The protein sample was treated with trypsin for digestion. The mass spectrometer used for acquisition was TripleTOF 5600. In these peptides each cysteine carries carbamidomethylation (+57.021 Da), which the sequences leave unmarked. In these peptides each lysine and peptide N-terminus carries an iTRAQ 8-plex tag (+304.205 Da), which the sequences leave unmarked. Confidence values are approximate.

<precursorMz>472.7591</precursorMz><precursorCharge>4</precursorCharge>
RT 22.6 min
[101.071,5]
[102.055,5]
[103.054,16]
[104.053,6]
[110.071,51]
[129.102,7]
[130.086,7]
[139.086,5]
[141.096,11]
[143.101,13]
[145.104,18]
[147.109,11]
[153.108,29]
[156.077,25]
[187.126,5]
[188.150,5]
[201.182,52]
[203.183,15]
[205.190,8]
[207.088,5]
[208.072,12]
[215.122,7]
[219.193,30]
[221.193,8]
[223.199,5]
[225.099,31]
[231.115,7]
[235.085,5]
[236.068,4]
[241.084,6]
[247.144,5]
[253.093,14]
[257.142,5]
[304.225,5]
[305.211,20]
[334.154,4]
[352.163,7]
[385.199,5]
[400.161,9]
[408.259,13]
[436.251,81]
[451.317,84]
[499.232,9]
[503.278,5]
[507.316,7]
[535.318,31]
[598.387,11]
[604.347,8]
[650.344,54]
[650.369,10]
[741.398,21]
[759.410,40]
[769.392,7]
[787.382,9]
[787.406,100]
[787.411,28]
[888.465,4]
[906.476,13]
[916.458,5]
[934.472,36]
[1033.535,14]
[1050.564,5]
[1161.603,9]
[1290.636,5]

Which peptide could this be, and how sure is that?
MVNHFVEEFK, very strong, 98%

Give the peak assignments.
102.055: imm. E | 104.053: imm. M | 110.071: imm. H | 305.211: intact tag | 385.199: b4-NH3^2 | 408.259: a1 | 436.251: b1 | 451.317: y1 | 535.318: b2 | 598.387: y2 | 769.392: b4-NH3 | 916.458: b5-NH3 | 1161.603: b7 | 1290.636: b8

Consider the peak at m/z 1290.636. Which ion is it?
You are looking at b8 at m/z 1290.636, which corresponds to the first 8 residues (MVNHFVEE), charge 1+.